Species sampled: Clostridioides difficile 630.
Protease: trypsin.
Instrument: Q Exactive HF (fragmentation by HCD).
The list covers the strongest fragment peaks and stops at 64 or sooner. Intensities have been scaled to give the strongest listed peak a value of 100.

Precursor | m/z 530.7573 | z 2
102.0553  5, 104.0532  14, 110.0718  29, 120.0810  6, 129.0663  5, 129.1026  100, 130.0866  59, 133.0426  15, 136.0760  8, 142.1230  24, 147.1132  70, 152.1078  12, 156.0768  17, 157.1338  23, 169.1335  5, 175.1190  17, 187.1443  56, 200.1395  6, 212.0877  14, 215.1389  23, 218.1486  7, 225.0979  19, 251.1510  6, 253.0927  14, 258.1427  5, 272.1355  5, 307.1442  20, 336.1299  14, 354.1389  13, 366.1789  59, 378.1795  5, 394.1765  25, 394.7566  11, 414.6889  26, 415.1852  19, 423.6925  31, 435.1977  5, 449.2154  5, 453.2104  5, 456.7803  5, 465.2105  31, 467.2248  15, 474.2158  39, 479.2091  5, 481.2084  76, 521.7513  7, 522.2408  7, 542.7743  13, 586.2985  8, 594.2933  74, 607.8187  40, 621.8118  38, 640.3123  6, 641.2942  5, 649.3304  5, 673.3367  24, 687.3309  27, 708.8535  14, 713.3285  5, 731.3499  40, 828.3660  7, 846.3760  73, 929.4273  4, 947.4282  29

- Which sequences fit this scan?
  LTN[+0.9840]HLSSC[+57.0215]K [99%]

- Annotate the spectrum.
  y1 = 147.1132; y2 = 307.1442; y3 = 394.1765; y4 = 481.2084; y5 = 594.2933; y6 = 731.3499; y6 2+ = 366.1789; y7 = 846.3760; y7 2+ = 423.6925; y8 = 947.4282; y8 2+ = 474.2158; b2 = 215.1389; b4 = 467.2248; y1-H2O = 129.1026; y1-NH3 = 130.0866; y7-H2O = 828.3660; y7-H2O 2+ = 414.6889; y8-H2O 2+ = 465.2105; b4-H2O = 449.2154; b6-H2O = 649.3304; a2 = 187.1443; precursor-H2O 2+ = 521.7513; precursor-NH3 2+ = 522.2408; int N[+0.9840]H-CO = 225.0979; int HL = 251.1510; int N[+0.9840]H = 253.0927; int TN[+0.9840]H-H2O = 336.1299; int TN[+0.9840]H = 354.1389; int N[+0.9840]HLS = 453.2104; imm H = 110.0718; imm C(cam) = 133.0426

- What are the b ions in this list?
  b2 and b4.